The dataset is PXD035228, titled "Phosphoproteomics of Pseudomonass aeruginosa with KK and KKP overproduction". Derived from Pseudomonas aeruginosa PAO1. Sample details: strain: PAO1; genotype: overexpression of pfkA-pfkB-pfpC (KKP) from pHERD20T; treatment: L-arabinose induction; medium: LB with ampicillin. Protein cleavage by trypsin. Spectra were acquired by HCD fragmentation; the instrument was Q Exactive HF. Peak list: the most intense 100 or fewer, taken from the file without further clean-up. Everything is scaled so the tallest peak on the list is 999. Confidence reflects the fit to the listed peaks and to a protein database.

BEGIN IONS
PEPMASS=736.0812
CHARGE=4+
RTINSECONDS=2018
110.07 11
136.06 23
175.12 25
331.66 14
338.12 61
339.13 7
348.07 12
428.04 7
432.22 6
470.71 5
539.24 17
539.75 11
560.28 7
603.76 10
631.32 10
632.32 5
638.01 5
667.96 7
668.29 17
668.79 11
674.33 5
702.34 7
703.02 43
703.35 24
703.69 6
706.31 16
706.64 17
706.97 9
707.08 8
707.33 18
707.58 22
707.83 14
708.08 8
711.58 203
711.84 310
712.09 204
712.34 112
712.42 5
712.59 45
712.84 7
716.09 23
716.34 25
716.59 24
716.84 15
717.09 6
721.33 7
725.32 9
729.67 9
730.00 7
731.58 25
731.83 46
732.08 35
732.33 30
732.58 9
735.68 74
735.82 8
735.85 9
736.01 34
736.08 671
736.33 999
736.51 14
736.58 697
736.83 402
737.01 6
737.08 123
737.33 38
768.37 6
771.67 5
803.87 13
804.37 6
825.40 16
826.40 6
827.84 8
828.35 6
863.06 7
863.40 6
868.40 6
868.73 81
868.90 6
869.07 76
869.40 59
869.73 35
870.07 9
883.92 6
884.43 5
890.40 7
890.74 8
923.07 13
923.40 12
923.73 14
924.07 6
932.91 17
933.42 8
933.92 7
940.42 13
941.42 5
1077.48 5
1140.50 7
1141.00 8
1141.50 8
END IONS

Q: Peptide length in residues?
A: 27 residues long.

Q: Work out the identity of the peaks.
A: y1 (175.12) | y4 (432.22) | y5 (560.28) | y6 (631.32) | y7 (768.37) | y8 (825.40) | y9 (940.42) | y9++ (470.71) | y10 (1077.48) | y10++ (539.24) | y11++ (603.76) | y12++ (668.29) | y15++ (827.84) | y22++ (1140.50) | y25+++ (868.73) | b2 (338.12) | b5++ (331.66) | b15++ (803.87) | b16++ (868.40) | b17++ (932.91) | b18+++ (667.96) | b19+++ (706.31) | b20+++ (725.32) | b26+++ (923.07) | b17-H3PO4++ (883.92) | precursor-H3PO4++++ (711.58) | precursor-H2O++++ (731.58) | precursor-NH3++++ (731.83) | precursor++++ (736.08) | immonium H (110.07) | b2 isotope (339.13) | y10++ isotope (539.75) | y6 isotope (632.32) | y12++ isotope (668.79) | b19+++ isotope (706.64) | b19+++ 2nd isotope (706.97) | precursor-H3PO4++++ isotope (711.84) | precursor-H3PO4++++ 2nd isotope (712.09) | precursor-H3PO4++++ 3rd isotope (712.34) | precursor-NH3++++ isotope (732.08) | precursor-NH3++++ 2nd isotope (732.33) | precursor-NH3++++ 3rd isotope (732.58) | precursor++++ isotope (736.33) | precursor++++ 2nd isotope (736.58) | precursor++++ 3rd isotope (736.83) | b15++ isotope (804.37) | y8 isotope (826.40) | y15++ isotope (828.35) | b16++ isotope (868.90) | y25+++ isotope (869.07) | y25+++ 2nd isotope (869.40) | y25+++ 3rd isotope (869.73) | b17-H3PO4++ isotope (884.43) | b26+++ isotope (923.40) | b26+++ 2nd isotope (923.73) | b26+++ 3rd isotope (924.07) | b17++ isotope (933.42) | b17++ 2nd isotope (933.92) | y9 isotope (941.42) | y22++ isotope (1141.00) | y22++ 2nd isotope (1141.50)

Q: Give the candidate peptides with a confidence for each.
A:
1) RT(ph)PARPLSAAGEGFDEEHDGHAQAADR: 99%

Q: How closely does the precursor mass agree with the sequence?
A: The calculated value is m/z 736.0798, and the resulting error is +1.9 ppm.

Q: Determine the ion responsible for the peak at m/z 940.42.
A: Ion y9 is the peak at m/z 940.42: the last 9 residues (DGHAQAADR), charge 1+.

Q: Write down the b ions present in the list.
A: b2, b5, b15, b16, b17, b18, b19, b20 and b26.

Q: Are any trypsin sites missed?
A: Yes; the enzyme missed 1, after R1.